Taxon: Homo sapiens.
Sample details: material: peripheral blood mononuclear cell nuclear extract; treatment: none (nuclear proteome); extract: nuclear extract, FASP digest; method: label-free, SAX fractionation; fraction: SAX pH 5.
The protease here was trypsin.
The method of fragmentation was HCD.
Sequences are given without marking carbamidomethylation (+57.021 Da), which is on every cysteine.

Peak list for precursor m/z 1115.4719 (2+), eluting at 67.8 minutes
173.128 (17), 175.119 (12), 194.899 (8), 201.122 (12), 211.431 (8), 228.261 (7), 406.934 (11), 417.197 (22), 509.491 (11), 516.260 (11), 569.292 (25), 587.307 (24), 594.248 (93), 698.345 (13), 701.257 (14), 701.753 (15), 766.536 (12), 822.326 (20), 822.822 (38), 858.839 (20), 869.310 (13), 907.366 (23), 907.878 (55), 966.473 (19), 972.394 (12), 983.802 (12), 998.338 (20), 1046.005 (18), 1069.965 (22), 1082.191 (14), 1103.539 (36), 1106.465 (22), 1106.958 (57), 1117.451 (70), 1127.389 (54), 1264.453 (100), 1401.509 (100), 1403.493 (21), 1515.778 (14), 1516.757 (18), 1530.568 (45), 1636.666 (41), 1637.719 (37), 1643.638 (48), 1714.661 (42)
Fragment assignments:
y(9) 1264.453
y(10) 1401.509
y(4) 594.248
p-NH3^2+ 1106.958
y(8) 1127.389
y(12) 1643.638
y(11) 1530.568
y(13) 1714.661
b(14) 1636.666
y(12)^2+ 13C 822.822
b(10) 1103.539
b(6)-H2O 569.292
b(6) 587.307
y(14)^2+ 907.366
b(4) 417.197
p-H2O^2+ 1106.465
y(7) 998.338
y(12)^2+ 822.326
b(9) 966.473
a(2) 173.128
y(10)^2+ 13C 701.753
y(10)^2+ 701.257
y(6) 869.310
y(1) 175.119
b(2) 201.122
b(5) 516.260
Leading candidate: SLTDVALEHHEECDCVCR - 99%
Modifications: only the fixed ones
Precursor mass error: +2.0 ppm
Explained intensity: 71%
Bonds covered: 12 of 17
Source protein: Platelet-derived growth factor C (PDGFC, Q9NRA1)
Residues: 323-340
Species: Homo sapiens
Precursor neutral mass: 2228.929 Da